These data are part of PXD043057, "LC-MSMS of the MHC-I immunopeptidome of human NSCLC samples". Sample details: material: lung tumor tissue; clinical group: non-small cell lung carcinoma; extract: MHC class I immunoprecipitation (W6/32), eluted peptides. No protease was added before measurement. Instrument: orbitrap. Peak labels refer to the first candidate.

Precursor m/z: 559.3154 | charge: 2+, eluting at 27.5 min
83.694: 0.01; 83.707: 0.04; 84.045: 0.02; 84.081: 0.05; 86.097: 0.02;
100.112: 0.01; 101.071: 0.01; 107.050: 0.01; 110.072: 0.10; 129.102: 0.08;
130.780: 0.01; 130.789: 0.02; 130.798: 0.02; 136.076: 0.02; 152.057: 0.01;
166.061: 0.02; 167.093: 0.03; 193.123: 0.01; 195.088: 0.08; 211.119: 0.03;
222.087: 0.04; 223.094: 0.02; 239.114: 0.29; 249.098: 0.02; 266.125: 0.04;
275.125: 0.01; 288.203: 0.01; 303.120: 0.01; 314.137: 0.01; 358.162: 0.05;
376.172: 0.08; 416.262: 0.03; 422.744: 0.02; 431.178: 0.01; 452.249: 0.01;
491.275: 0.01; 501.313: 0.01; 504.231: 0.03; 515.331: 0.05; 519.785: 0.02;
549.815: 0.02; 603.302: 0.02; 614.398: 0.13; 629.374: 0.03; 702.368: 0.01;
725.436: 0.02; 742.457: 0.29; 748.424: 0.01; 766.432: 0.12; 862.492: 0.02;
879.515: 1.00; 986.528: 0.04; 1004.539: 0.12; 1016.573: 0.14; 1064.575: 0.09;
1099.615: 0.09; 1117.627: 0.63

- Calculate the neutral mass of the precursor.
  1116.616 Da, obtained as 2 × (m/z − 1.00728).

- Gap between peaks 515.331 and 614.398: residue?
  The residue mass of valine (V) is 99.068, which matches the gap of 99.067.

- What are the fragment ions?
  288.203: y2
416.262: y3
515.331: y4
614.398: y5
742.457: y6
879.515: y7
1016.573: y8
239.114: b2
376.172: b3
504.231: b4
603.302: b5
702.368: b6
986.528: b8
725.436: y6-NH3
862.492: y7-NH3
358.162: b3-H2O
211.119: a2
1117.627: p
266.125: HQ internal
275.125: HH internal
84.045: imm Q-NH3
86.097: imm L/I
101.071: imm Q
110.072: imm H

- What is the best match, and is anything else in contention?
  1) THHQVVQRI [99%]

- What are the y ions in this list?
  y2, y3, y4, y5, y6, y7 and y8.

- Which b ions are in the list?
  b2, b3, b4, b5, b6 and b8.